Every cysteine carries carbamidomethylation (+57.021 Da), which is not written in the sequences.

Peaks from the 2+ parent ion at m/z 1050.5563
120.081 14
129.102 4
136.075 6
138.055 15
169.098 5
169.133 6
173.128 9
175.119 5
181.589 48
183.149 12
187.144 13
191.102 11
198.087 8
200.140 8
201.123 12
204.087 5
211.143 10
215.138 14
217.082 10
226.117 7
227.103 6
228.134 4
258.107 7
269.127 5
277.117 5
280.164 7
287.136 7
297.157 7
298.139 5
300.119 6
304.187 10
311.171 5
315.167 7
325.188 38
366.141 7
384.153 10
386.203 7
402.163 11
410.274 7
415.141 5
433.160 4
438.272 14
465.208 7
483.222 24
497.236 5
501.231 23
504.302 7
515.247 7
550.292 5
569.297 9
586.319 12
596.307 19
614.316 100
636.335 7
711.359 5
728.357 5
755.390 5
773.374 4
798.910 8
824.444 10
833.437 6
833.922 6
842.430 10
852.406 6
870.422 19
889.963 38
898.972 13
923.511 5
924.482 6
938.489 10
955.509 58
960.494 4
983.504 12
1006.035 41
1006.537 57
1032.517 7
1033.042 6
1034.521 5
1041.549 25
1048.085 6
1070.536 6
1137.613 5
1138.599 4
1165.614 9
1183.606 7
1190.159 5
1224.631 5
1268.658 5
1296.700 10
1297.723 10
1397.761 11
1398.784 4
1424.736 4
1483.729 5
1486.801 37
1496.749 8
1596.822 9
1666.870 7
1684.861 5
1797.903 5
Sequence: VGSAADIPINISETDLSLLTA [0.99]
Modified residues: none
Elemental formula: C91H154N22O34
Theoretical neutral mass: 2099.0998 Da
Explained intensity: 35%
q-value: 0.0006
Source protein: Filamin-A (FLNA, P21333)
Observed mass: 2099.098 Da
Residues whose order the peaks leave open: V1-A4, I11-S12, E13-D15, S17-L18, T20-A21
Explained peaks: 191.102 y(2), 304.187 y(3), 504.302 y(5), 1486.801 y(14), 315.167 b(4), 386.203 b(5), 501.231 b(6), 614.316 b(7), 711.359 b(8), 824.444 b(9), 938.489 b(10), 1138.599 b(12), 1483.729 b(15), 1596.822 b(16), 226.117 b(3)-H2O, 297.157 b(4)-H2O, 483.222 b(6)-H2O, 596.307 b(7)-H2O, 129.102 a(2), 586.319 a(7), 1041.549 prec-H2O++, 258.107 internal AAD, 287.136 internal GSAA, 325.188 internal PIN, 433.160 internal SETD, 438.272 internal IPIN

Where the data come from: Organism(s): Homo sapiens. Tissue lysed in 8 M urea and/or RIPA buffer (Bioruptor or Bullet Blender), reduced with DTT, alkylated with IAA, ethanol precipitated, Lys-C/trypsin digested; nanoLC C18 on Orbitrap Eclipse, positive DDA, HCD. The sample: material: sural nerve tissue, fresh frozen; extract: RIPA buffer then 8 M urea, Bullet Blender; dose: 4700 µg tissue. Proteolysis: trypsin. Instrument: Orbitrap Eclipse; fragmentation: HCD.